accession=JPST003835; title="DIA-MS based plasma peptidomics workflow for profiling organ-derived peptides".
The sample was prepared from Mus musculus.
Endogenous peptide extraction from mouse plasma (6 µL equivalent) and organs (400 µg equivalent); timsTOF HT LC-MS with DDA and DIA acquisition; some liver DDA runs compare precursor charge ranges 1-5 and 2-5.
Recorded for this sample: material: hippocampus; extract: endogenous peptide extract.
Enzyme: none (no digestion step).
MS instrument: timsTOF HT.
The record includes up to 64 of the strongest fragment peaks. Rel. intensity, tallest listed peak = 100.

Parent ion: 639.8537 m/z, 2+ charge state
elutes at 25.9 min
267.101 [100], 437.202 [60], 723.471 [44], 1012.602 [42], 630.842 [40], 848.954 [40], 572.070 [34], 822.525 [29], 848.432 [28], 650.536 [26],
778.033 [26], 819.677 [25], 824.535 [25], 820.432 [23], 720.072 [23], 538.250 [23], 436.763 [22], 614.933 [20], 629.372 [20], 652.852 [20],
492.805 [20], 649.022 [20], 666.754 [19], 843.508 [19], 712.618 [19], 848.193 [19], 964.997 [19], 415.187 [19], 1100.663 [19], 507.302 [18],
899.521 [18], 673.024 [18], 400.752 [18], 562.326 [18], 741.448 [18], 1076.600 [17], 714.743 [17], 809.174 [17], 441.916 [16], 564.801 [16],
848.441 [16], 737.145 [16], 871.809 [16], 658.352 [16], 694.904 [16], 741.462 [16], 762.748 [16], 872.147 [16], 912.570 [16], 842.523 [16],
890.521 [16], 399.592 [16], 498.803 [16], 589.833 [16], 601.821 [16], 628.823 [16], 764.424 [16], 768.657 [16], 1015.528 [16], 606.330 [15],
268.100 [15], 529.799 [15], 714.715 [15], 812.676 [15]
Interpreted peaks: y2 = 267.101; y4 = 437.202; y5 = 538.250; y7 = 764.424; y10 = 1076.600; b7 = 741.448; b9 = 899.521; b10 = 1012.602; y10-H2O++ = 529.799; precursor-H2O++ = 630.842
Likeliest peptide: TTSPKLITGLTM[+15.9949] (almost certain)
PTMs: oxidation on M12 | Molecular formula: C55H99N13O19S | Monoisotopic mass: 1277.6901 Da | Matched intensity: 25% | Bonds covered: 6 of 11 | Source protein: NADH-ubiquinone oxidoreductase chain 4 (Mtnd4, P03911) | Position in protein: 448-459 | Neutral mass: 1277.693 Da